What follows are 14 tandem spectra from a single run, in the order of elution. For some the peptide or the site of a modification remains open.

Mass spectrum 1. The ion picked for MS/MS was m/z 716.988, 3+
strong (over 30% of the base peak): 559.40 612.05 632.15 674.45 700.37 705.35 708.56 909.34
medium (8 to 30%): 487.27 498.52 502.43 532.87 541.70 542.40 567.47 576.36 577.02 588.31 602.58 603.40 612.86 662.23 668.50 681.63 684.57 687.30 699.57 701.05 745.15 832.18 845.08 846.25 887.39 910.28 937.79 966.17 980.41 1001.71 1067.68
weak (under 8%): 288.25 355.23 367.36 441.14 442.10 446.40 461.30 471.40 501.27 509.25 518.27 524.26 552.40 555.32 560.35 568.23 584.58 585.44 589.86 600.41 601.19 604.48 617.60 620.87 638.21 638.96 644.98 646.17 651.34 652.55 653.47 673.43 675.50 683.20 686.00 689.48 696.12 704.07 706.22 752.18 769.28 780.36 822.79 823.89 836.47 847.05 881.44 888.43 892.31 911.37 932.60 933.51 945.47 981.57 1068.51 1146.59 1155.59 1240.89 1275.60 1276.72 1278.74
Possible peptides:
- [TMT6plex]-AADPPAENSSAPEAEQGGAE, carrying a sodium ion in place of a proton (+21.982 Da) at an undetermined site | 0.40
Neutral mass: 2147.942 Da
Ions assigned:
461.30 → y5
487.27 → b3
576.36 → b10-18^2
612.05 → b11-18^2
681.63 → b5
745.15 → b13^2
845.08 → b15^2
881.44 → b7
909.34 → y9
910.28 → y9 isotope
937.79 → b17^2
966.17 → b18^2
980.41 → y10
981.57 → y10 isotope
1001.71 → b19^2

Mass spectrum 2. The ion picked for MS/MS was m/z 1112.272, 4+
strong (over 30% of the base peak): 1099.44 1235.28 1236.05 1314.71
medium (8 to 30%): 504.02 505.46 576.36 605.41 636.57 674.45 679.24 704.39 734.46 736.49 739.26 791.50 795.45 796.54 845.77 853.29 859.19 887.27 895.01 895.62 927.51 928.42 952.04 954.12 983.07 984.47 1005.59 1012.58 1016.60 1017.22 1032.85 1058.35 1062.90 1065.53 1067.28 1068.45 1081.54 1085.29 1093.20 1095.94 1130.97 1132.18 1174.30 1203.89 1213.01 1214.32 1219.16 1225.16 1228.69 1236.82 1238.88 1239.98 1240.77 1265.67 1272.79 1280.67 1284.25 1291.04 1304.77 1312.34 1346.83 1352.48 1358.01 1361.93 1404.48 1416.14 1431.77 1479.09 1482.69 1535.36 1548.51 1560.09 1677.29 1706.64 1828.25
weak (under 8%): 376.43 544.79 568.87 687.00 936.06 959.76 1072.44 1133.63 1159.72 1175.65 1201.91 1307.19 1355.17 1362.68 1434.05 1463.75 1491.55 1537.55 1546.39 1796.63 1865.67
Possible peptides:
- [TMT6plex]-N[Deamidated]QEK[TMT6plex]ESDDALTVNEETSEENNQMEESDVSQAEK[TMT6plex] with an M+1 precursor | 0.70
- [TMT6plex]-NQ[Deamidated]EK[TMT6plex]ESDDALTVNEETSEENNQMEESDVSQAEK[TMT6plex] with an M+1 precursor | 0.15
Neutral mass: 4445.059 Da (M+1 peak)
Ions assigned under the best match:
376.43 → y1
505.46 → y2
544.79 → b5^2
576.36 → y3
704.39 → y4
791.50 → y5
795.45 → b10^2
895.62 → b12^2
959.76 → b4
1005.59 → y7
1017.22 → b14^2
1081.54 → b15^2
1133.63 → y18-18^2
1239.98 → b18^2
1304.77 → b19^2
1361.93 → b20^2 or y32-18^3
1463.75 → y11-18
1482.69 → b22^2
1548.51 → b23^2
1677.29 → b25^2
1828.25 → b28^2

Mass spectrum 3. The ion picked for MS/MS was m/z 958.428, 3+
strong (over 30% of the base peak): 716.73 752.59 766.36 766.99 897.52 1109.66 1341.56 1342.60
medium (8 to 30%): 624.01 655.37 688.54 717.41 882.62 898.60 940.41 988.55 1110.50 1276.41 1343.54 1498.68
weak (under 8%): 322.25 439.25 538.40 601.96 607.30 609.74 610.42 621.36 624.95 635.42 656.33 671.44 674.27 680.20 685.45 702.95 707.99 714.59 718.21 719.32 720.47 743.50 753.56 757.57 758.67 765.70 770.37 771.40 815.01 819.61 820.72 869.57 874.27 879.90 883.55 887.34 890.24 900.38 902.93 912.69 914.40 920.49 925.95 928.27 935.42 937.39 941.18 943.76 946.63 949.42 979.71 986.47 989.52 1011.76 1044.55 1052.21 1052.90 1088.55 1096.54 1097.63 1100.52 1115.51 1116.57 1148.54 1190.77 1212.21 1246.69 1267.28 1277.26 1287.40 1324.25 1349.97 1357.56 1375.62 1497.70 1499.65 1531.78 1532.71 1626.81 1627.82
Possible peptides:
- [TMT6plex]-HC[Carbamidomethyl]QLEPDHEGVPEETDDFGEFR with an M+1 precursor | 0.99
Neutral mass: 2872.262 Da (M+1 peak); Residues the ladder does not order: H1-L4, P6-D7, P12-E13, T15-D16, D17-E20, F21-R22
Ions assigned:
322.25 → y2
624.01 → b8^2
655.37 → y5 or b3
671.44 → y11^2
688.54 → b9^2
716.73 → b10^2
766.36 → b11^2
770.37 → y6
771.40 → y6 isotope
882.62 → y15^2
897.52 → b5
898.60 → b5 isotope
986.47 → y8
988.55 → y17^2
1052.21 → b16^2
1052.90 → y18^2
1115.51 → y9
1116.57 → y9 isotope
1246.69 → b8
1276.41 → b20^2
1341.56 → y11
1342.60 → y11 isotope
1497.70 → y13
1531.78 → b11
1532.71 → b11 isotope
1626.81 → y14

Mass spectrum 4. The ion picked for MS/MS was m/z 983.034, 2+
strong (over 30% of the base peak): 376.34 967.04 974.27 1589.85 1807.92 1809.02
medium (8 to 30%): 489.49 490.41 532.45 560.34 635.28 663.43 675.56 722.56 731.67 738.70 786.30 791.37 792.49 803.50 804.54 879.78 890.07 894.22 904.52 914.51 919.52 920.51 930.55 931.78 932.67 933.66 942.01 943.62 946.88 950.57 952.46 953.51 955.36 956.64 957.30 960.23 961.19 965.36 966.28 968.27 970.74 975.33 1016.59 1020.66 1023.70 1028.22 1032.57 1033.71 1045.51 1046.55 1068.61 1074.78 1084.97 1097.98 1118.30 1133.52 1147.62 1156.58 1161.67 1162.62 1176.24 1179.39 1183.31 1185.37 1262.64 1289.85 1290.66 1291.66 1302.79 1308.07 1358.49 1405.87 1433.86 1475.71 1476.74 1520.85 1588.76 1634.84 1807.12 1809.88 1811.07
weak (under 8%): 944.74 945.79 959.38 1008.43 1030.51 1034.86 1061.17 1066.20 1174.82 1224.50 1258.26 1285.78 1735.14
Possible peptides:
- [TMT6plex]-TNSMQQ[Deamidated]LEQWIK[TMT6plex] | 0.70
- [TMT6plex]-TNSMQ[Deamidated]QLEQWIK[TMT6plex] | 0.10
- [TMT6plex]-TNSMQQLEQ[Deamidated]WIK[TMT6plex] | 0.10
Neutral mass: 1964.053 Da
Ions assigned under the best match:
376.34 → y1
489.49 → y2
532.45 → b3
663.43 → b4
675.56 → y3
791.37 → b5
803.50 → y4
932.67 → y5
974.27 → prec-18^2
1016.59 → b7-17
1033.71 → b7
1034.86 → b7 isotope
1174.82 → y7
1285.78 → y8-17
1290.66 → b9
1291.66 → b9 isotope
1302.79 → y8
1433.86 → y9
1476.74 → b10
1520.85 → y10
1589.85 → b11
1634.84 → y11

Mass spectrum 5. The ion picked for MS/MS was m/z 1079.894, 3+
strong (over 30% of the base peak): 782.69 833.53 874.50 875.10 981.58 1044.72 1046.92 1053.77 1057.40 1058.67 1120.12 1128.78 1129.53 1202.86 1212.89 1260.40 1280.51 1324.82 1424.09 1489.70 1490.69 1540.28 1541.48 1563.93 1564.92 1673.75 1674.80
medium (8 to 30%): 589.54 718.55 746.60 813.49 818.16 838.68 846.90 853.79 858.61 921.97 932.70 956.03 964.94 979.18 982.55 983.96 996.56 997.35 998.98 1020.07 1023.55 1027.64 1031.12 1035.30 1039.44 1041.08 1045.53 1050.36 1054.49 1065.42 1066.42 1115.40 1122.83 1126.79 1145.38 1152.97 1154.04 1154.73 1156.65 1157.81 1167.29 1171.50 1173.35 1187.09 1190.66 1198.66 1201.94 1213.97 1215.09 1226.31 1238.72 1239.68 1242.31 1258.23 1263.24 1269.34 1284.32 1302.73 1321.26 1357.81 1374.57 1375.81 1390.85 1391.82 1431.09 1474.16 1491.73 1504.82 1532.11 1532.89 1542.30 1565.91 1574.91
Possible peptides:
- [TMT6plex]-FLVEDYC[Carbamidomethyl]FADLAPQK[TMT6plex]PAPPLDTDR with an M+1 precursor | 0.99
Neutral mass: 3236.660 Da (M+1 peak); Residues the ladder does not order: L2-V3, F8-D10, P13-K15, P16-A17, P18-D21, T22-D23
Ions assigned:
589.54 → b3
718.55 → b4
782.69 → y12^2
813.49 → y7
818.16 → y13^2
833.53 → b5
874.50 → y14^2
981.58 → y9
982.55 → y9 isotope
996.56 → b6
1041.08 → y17^2
1128.78 → b15^2
1156.65 → b7
1202.86 → y19^2
1212.89 → b17^2
1260.40 → y20^2
1324.82 → y21^2
1374.57 → y22^2 or b9
1424.09 → b21^2
1431.09 → y23^2
1489.70 → b10
1490.69 → b10 isotope
1532.11 → b23^2
1563.93 → y12
1564.92 → y12 isotope
1673.75 → b12
1674.80 → b12 isotope

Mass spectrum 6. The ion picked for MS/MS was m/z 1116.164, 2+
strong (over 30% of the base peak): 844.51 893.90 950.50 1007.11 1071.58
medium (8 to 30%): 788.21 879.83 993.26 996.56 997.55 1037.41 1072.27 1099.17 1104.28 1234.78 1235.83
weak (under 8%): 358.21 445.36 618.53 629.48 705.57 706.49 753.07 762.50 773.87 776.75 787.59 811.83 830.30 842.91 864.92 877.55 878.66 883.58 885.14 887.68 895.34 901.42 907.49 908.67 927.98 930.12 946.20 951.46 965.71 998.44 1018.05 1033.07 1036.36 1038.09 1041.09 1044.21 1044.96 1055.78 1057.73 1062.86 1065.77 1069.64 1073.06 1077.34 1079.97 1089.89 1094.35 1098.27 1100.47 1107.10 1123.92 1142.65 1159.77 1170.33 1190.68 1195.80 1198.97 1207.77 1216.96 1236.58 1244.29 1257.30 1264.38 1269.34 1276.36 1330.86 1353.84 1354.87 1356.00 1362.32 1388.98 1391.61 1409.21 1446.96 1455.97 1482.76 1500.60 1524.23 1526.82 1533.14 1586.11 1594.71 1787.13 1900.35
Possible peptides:
- [TMT6plex]-QSLFATK[TMT6plex]PGGGALVLLEA with an M+1 precursor | 0.90
- [TMT6plex]-Q[Deamidated]SLFATK[TMT6plex]PGGGALVLLEA | 0.05
The 1 Da shift has two readings: isotope or deamidation.
Neutral mass: 2230.313 Da (M+1 peak); Residues the ladder does not order: S2-F4, A5-T6, P8-G9, G10-L15
Ions assigned under the best match:
358.21 → b1
705.57 → b4
877.55 → b6
893.90 → y16^2 or b14^2
950.50 → b15^2
996.56 → y11
997.55 → b16-18^2
1007.11 → b16^2
1071.58 → b17^2
1234.78 → b7
1235.83 → b7 isotope
1353.84 → y12
1388.98 → b9

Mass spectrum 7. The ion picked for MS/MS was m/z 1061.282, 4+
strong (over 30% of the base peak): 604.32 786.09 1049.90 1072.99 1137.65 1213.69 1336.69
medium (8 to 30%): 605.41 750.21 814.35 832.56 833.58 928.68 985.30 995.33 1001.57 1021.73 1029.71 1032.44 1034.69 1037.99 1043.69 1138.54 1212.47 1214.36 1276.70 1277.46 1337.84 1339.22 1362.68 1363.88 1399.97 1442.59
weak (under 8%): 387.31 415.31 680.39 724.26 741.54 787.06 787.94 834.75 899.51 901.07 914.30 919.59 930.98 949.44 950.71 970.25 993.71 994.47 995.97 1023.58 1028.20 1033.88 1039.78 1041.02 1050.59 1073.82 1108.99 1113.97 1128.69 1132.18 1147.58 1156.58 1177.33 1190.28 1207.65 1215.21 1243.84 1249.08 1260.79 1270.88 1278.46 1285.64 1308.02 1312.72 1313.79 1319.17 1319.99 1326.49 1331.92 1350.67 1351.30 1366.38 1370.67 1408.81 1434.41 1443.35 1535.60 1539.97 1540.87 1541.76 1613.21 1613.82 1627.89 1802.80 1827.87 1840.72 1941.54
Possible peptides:
- [TMT6plex]-GQPC[Carbamidomethyl]SC[Carbamidomethyl]WPRPDSVVLEWRPGSTAQILSDLDLTSQR with an M+1 precursor | 0.80
- [TMT6plex]-GQPC[Carbamidomethyl]SC[Carbamidomethyl]WPRPDSVVLEWRPGSTAQ[Deamidated]ILSDLDLTSQR | 0.15
The 1 Da shift has two readings: isotope or deamidation.
Neutral mass: 4241.099 Da (M+1 peak)
Ions assigned under the best match:
387.31 → a2
415.31 → b2
604.32 → y5
605.41 → y5 isotope
741.54 → b5-18
786.09 → b11^2
814.35 → b18^3 or y7-18
832.56 → y7
919.59 → b6
928.68 → b14^2
985.30 → b15^2
1032.44 → b25^3
1034.69 → y9
1049.90 → b16^2
1072.99 → y19^2
1147.58 → y10
1213.69 → b30^3
1260.79 → y11
1276.70 → y33^3
1336.69 → y24^2
1442.59 → y26^2

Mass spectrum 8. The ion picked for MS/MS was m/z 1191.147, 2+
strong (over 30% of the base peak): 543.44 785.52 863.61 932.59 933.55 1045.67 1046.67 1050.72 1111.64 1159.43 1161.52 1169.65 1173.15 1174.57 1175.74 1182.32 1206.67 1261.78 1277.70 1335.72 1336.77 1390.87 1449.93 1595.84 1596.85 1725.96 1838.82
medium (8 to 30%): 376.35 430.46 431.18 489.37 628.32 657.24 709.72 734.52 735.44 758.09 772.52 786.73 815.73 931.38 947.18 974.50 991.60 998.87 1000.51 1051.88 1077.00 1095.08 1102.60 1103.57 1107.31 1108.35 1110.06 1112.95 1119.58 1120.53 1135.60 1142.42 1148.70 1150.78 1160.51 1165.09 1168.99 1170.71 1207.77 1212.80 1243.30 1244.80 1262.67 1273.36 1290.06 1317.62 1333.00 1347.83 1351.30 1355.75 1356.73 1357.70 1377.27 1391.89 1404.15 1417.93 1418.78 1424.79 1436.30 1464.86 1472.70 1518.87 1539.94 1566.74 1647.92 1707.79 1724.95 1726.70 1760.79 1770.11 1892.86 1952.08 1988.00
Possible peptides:
- [TMT6plex]-AELLEFLESQQENMIK[TMT6plex] with an M+1 precursor | 0.55
- [TMT6plex]-AELLEFLESQ[Deamidated]QENMIK[TMT6plex] | 0.40
The 1 Da shift has two readings: isotope or deamidation.
Neutral mass: 2380.279 Da (M+1 peak)
Ions assigned under the best match:
376.35 → y1
489.37 → y2
543.44 → b3
734.52 → y4
735.44 → y4 isotope
785.52 → b5
863.61 → y5
932.59 → b6
991.60 → y6
1045.67 → b7
1102.60 → y7-17
1119.58 → y7
1120.53 → y7 isotope
1174.57 → b8
1206.67 → y8
1207.77 → y8 isotope
1261.78 → b9
1262.67 → b9 isotope
1335.72 → y9
1595.84 → y11
1724.95 → y12
1725.96 → y12 isotope
1988.00 → b15-17

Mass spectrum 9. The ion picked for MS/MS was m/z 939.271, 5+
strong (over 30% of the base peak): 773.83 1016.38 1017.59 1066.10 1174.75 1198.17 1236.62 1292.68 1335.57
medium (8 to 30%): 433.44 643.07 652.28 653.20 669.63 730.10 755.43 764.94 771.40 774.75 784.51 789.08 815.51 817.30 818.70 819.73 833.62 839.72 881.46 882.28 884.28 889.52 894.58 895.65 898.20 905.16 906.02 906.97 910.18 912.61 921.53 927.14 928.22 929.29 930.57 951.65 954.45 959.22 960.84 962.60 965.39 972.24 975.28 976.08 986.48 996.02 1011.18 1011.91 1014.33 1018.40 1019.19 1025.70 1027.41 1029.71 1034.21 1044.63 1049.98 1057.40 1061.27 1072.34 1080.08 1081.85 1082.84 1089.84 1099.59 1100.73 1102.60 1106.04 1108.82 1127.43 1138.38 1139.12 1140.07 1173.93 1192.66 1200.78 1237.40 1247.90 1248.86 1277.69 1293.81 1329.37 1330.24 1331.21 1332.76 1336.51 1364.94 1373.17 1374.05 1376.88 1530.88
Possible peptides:
- [TMT6plex]-MFFDALYDEDVVK[TMT6plex]EDAFYSWESSK[TMT6plex]DPAEQQGK[TMT6plex] with an M+1 precursor | 0.98
Neutral mass: 4691.319 Da (M+1 peak); Residues the ladder does not order: M1-L6, Y7-K13, E14-F17, S19-S22, S23-D25, A27-Q30, G31-K32
Ions assigned:
433.44 → y2
773.83 → y10^2
889.52 → y6
954.45 → b6
986.48 → y7
1016.38 → b13^2
1099.59 → b7-18 or y15^2
1247.90 → b17^2
1329.37 → b18^2

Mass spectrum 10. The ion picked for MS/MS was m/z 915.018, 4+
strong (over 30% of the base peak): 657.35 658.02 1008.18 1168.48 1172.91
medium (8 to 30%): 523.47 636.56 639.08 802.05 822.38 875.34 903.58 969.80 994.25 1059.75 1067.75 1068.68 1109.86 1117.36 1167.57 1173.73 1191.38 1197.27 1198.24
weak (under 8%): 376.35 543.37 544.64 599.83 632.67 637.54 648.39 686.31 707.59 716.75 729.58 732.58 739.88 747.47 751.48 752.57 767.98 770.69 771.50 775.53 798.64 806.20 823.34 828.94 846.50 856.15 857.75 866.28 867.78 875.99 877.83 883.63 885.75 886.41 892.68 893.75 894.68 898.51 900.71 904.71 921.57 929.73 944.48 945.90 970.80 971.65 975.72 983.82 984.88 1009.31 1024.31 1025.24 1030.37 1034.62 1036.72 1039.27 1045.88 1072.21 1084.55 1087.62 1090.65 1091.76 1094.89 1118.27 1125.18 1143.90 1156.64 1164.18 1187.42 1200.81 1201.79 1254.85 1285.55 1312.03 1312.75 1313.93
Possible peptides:
- [TMT6plex]-TIVAINK[TMT6plex]DPEAPIFQVADYGIVADLFK[TMT6plex] with a sodium ion in place of a proton (+21.982 Da); the site is not settled | 0.90
Neutral mass: 3656.043 Da
Ions assigned:
523.47 → y2
543.37 → b3
636.56 → y3
637.54 → y3 isotope
657.35 → b8^2
751.48 → y4
822.38 → y5
823.34 → y5 isotope
903.58 → y6-18
921.57 → y6
1059.75 → y17^2
1091.76 → y8
1109.86 → y26^3
1172.91 → y19^2
1254.85 → y9

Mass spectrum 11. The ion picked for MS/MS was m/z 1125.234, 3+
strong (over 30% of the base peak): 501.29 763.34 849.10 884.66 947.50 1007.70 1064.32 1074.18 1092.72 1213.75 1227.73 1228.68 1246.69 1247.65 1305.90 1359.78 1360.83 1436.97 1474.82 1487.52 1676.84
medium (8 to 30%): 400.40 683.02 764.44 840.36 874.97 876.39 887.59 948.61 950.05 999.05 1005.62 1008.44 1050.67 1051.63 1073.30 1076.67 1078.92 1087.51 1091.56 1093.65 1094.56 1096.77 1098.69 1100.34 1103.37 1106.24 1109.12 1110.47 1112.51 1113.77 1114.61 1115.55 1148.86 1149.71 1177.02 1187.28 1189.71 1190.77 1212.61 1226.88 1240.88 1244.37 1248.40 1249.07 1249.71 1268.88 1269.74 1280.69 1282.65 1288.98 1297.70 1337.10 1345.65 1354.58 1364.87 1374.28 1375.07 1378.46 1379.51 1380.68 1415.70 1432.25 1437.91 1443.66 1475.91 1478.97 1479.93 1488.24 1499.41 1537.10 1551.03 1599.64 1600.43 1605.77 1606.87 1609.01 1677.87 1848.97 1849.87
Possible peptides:
- [TMT6plex]-AVPFENLNIHC[Carbamidomethyl]GDAMDLGLEAIFDQVVR with an M+1 precursor | 0.99
Neutral mass: 3372.680 Da (M+1 peak); Residues the ladder does not order: P3-L7, G12-D13, Q25-R28
Ions assigned:
400.40 → b2
501.29 → y4
683.02 → b10^2
763.34 → y6
764.44 → y6 isotope
849.10 → b13^2
884.66 → b14^2
887.59 → b6 or y16-18^2
947.50 → y8
948.61 → y8 isotope
950.05 → b15^2
1007.70 → b16^2
1064.32 → b17^2
1076.67 → y9
1092.72 → b18^2
1114.61 → b8
1115.55 → b8 isotope
1187.28 → y21^2
1189.71 → y10
1190.77 → y10 isotope
1213.75 → b20^2
1227.73 → b9
1228.68 → b9 isotope
1246.69 → y11
1247.65 → y11 isotope
1249.07 → b21^2
1305.90 → b22^2
1359.78 → y12
1360.83 → y12 isotope
1364.87 → b10 or y24^2
1379.51 → b23^2
1436.97 → b24^2
1474.82 → y13
1475.91 → y13 isotope
1487.52 → y26^2
1537.10 → y27^2
1605.77 → y14
1606.87 → y14 isotope
1676.84 → y15
1677.87 → y15 isotope
1848.97 → y17
1849.87 → y17 isotope

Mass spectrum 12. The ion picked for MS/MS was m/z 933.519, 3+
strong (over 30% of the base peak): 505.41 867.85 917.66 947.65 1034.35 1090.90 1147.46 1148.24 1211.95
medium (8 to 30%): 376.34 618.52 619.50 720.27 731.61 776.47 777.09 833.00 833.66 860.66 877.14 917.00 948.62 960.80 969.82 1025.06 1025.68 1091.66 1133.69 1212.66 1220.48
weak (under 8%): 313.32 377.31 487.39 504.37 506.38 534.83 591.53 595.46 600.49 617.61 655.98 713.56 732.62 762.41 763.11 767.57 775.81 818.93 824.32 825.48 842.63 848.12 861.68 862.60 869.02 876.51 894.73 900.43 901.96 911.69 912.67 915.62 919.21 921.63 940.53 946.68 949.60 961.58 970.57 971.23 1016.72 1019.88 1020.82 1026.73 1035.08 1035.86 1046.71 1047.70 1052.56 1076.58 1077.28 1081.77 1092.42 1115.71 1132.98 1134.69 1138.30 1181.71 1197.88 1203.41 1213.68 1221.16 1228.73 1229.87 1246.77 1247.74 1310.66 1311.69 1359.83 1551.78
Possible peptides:
- [TMT6plex]-LHDMVDQLEQILSVSELLEK[TMT6plex] with an M+1 precursor | 0.99
Neutral mass: 2797.535 Da (M+1 peak); Residues the ladder does not order: L1-E9
Ions assigned:
376.34 → y1
377.31 → y1 isotope
487.39 → y2-18
505.41 → y2
506.38 → y2 isotope
600.49 → y3-18
618.52 → y3
619.50 → y3 isotope
655.98 → b9^2
713.56 → y4-18
720.27 → b10^2
731.61 → y4
732.62 → y4 isotope
776.47 → b11^2
833.00 → b12^2
842.63 → y5-18
860.66 → y5
861.68 → y5 isotope
876.51 → b13^2
917.00 → b14-18^2
947.65 → y6
948.62 → y6 isotope
960.80 → b15-18^2
969.82 → b15^2
1025.06 → b16-18^2
1034.35 → b16^2
1046.71 → y7
1047.70 → y7 isotope
1090.90 → b17^2
1115.71 → y8-18
1133.69 → y8
1134.69 → y8 isotope
1147.46 → b18^2
1211.95 → b19^2
1246.77 → y9
1247.74 → y9 isotope
1551.78 → b11

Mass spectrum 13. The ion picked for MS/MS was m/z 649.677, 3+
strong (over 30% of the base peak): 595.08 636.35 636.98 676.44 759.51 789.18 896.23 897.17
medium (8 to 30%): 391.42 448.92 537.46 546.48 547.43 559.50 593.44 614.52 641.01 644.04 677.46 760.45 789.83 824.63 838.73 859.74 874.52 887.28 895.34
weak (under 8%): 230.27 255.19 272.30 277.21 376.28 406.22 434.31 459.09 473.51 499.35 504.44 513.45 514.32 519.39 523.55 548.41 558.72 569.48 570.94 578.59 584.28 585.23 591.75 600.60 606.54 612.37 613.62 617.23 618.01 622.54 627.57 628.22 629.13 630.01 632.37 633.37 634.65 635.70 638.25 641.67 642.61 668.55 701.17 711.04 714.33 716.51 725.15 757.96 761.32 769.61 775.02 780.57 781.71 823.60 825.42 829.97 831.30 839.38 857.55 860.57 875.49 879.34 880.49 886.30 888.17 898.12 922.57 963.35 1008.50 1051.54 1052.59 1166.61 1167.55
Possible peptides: not identified
Neutral mass: 1946.009 Da

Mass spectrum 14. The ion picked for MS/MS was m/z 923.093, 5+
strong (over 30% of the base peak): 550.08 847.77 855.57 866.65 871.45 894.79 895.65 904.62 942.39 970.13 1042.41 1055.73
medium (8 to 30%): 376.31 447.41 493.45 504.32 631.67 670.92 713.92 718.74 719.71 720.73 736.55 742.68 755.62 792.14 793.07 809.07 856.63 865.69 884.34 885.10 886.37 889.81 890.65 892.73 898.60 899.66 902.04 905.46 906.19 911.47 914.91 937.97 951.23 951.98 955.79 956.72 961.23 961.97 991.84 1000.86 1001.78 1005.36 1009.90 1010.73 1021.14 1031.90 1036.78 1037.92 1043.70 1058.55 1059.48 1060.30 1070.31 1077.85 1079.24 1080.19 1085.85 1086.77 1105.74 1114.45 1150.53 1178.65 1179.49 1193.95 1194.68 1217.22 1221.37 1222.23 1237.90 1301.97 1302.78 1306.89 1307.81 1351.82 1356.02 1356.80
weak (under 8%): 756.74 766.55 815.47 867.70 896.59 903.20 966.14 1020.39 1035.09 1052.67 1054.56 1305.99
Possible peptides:
- [TMT6plex]-RTGPAATTLPDGAAAESLVESSEVAVIGFFK[TMT6plex]DVESDSAK[TMT6plex] with an M+1 precursor | 0.99
Neutral mass: 4610.429 Da (M+1 peak); Residues the ladder does not order: R1-T8, P10-E16, S17-L18, E20-E23, V24-V26, G28-V33, S35-S37
Ions assigned:
376.31 → y1
447.41 → y2
493.45 → b8^2
550.08 → b9^2
736.55 → y5
755.62 → b14^2 or a6
766.55 → b6-17
855.57 → b16^2
865.69 → y6
894.79 → y12^2
955.79 → b18^2
1005.36 → b19^2
1221.37 → b23^2
1301.97 → y20^2
1356.02 → b26^2

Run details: organism=Homo sapiens. Digestion: trypsin. Which instrument and fragmentation? Orbitrap Fusion Lumos and CID. The fragment scans are low resolution (about ±0.5 m/z).